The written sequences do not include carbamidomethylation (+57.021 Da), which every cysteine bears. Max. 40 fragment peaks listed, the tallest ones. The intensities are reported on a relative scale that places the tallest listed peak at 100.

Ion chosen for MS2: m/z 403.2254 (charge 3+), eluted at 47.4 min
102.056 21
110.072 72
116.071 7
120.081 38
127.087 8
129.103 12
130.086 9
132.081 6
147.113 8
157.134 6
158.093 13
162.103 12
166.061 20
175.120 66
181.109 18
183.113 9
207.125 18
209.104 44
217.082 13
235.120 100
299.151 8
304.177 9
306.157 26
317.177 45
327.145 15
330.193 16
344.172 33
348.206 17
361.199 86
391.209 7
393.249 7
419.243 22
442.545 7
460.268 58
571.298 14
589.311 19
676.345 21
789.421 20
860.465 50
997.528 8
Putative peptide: LPHALSEVWR
Estimated confidence: 99%
Next best: none in contention
Modifications: none | Matched intensity: 77% | From protein: Protein translocase subunit SecY (secY, A0A0B7H034) | Residues: 194-203
Assigned peaks:
m/z 102.056: immonium E
m/z 110.072: immonium H
m/z 158.093: y1-NH3
m/z 175.120: y1
m/z 181.109: int. HA-CO
m/z 207.125: int. PH-CO
m/z 209.104: int. HA
m/z 217.082: int. SE
m/z 235.120: int. PH
m/z 306.157: int. PHA
m/z 330.193: b3-H2O
m/z 344.172: y2-NH3
m/z 348.206: b3
m/z 361.199: y2
m/z 419.243: b4
m/z 460.268: y3
m/z 571.298: y4-H2O
m/z 589.311: y4
m/z 676.345: y5
m/z 789.421: y6
m/z 860.465: y7
m/z 997.528: y8

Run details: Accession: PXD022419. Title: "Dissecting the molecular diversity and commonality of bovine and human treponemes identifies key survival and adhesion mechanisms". Sample conditions: material: cell pellet. The protease here was trypsin. Which instrument? Q Exactive.